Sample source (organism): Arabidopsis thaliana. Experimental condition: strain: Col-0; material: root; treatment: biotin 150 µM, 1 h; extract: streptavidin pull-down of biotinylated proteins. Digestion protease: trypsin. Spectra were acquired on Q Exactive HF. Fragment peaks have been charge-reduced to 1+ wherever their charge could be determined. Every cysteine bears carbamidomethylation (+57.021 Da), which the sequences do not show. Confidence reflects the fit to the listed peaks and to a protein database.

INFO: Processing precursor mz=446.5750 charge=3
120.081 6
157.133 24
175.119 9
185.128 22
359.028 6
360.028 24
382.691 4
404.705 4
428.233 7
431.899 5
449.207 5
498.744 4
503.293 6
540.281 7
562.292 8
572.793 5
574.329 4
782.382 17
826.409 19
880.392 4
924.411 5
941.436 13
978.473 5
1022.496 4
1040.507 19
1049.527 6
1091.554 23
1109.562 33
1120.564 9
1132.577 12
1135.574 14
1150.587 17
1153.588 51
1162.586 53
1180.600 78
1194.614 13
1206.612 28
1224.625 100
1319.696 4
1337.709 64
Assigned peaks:
a2: 157.13
y1: 175.12
b2: 185.13
y4: 503.29
y5: 574.33
y8-17: 924.41
y8: 941.44
y9-18: 1022.50
y9: 1040.51
y10-18: 1135.57
y10: 1153.59
y11-18: 1206.61
y11: 1224.63
precursor: 1337.71
Likeliest peptide: IALVDTLASQIR, carrying a calcium ion in place of two protons (+37.947 Da) at an undetermined site
Est. probability: 90%
Observed mass: 1336.703 Da